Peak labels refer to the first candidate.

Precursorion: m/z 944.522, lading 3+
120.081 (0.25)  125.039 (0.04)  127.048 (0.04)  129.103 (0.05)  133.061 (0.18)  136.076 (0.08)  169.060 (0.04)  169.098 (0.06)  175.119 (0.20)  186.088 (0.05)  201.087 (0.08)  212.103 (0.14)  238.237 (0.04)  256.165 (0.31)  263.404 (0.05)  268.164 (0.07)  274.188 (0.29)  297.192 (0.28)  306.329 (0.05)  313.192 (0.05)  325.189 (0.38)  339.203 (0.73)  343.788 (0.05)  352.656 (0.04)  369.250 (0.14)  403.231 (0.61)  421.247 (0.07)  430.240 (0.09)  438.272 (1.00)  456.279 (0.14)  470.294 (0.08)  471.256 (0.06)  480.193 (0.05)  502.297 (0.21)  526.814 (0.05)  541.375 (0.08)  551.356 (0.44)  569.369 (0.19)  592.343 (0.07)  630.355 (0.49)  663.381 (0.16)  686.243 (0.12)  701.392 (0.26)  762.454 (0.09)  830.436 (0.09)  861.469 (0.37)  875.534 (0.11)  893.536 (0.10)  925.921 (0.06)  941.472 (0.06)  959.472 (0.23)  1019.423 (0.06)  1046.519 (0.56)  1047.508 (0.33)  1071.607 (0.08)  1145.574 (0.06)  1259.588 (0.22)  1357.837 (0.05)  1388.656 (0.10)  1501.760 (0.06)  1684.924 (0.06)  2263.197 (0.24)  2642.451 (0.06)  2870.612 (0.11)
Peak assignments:
* 175.119 = y1 +R
* 274.188 = y2 +V
* 403.231 = y3 +E
* 502.297 = y4 +V
* 630.355 = y6 +GA
* 701.392 = y7 +A
* 830.436 = y8 +E
* 959.472 = y9 +E
* 1046.519 = y10 +S
* 1145.574 = y11 +V
* 1388.656 = y13 +EN
* 1501.760 = y14 +L
* 2263.197 = y23
* 256.165 = b3 +GVV
* 369.250 = b4 +L
* 456.279 = b5 +S
* 569.369 = b6 +L
* 893.536 = b10
* 941.472 = y9-H2O
* 438.272 = b5-H2O
* 551.356 = b6-H2O
* 762.454 = b9-H2O
* 875.534 = b10-H2O
* 129.103 = a2
* 541.375 = a6
* 169.098 = internal-PA
* 201.087 = internal-EA
* 212.103 = internal-PGG
* 268.164 = internal-LPG
* 325.189 = internal-LPGG
* 339.203 = internal-GIPA
Proposed peptide: GVVLSLPGGIPAVAVLENVSEEAGAVEVR
Chance of being right: 99%
Elemental formula: C125H211N33O41; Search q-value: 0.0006; Protein match: rRNA biogenesis protein, putative (TB927.1.1370, Q4GZ82); Stretches of unproven order: G1-V3, P7-I10, P11-V15, E17-N18, G24-A25

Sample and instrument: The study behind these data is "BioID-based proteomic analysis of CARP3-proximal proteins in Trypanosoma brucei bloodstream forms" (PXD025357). The analysed material came from Trypanosoma brucei. The sample: material: cells; time: bloodstream form. The proteins had been digested by trypsin. Measured on Q Exactive. Charge deconvolution was applied to those fragments whose charge was readable.